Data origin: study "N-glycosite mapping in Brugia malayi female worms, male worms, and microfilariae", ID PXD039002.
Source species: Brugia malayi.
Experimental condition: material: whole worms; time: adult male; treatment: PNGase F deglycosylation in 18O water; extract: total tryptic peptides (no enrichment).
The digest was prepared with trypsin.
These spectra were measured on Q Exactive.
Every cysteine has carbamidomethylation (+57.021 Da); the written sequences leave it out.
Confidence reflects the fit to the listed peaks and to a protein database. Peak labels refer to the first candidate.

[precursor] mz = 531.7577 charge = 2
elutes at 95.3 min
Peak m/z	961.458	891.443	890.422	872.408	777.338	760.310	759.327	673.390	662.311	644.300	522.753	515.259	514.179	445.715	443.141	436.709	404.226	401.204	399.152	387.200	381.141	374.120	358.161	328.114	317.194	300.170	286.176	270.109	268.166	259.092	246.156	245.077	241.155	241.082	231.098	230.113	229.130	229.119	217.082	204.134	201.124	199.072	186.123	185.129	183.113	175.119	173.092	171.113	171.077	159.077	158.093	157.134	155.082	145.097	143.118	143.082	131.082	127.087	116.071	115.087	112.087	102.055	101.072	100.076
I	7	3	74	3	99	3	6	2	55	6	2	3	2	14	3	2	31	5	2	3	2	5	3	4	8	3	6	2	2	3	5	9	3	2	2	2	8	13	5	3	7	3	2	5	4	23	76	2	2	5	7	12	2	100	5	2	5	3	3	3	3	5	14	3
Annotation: y1+ at 175.119, y2+ at 246.156, y3+ at 317.194, y4+ at 404.226, y6+ at 662.311, y7+ at 777.338, y8+ at 890.422, y8++ at 445.715, y9+ at 961.458, b2+ at 173.092, b3+ at 286.176, b4+ at 401.204, y1-NH3+ at 158.093, y2-NH3+ at 229.130, y3-NH3+ at 300.170, y4-NH3+ at 387.200, y5-H2O+ at 515.259, y6-H2O+ at 644.300, y7-H2O+ at 759.327, y7-NH3+ at 760.310, y8-H2O+ at 872.408, y8-H2O++ at 436.709, b2-H2O+ at 155.082, b3-H2O+ at 268.166, a2+ at 145.097, prec-H2O++ at 522.753, int. AA-CO at 115.087, int. SA-CO at 131.082, int. AA at 143.082, int. AL-CO at 157.134, int. SA at 159.077, int. AL at 185.129, int. ES-H2O at 199.072, int. LD-CO at 201.124, int. ES at 217.082, int. LD at 229.119, int. SAA at 230.113, int. EE-CO at 231.098, int. EE-H2O at 241.082, int. DE at 245.077, int. EE at 259.092, int. LDE at 358.161, int. DEE at 374.120, E immonium at 102.055, R-NH3 immonium at 112.087
Possible identities:
1. TALDEESAAR | very high, 99%
Modifications: none | Molecular formula: C42H71N13O19 | Precursor error: +1.8 ppm | Order taken from the database: none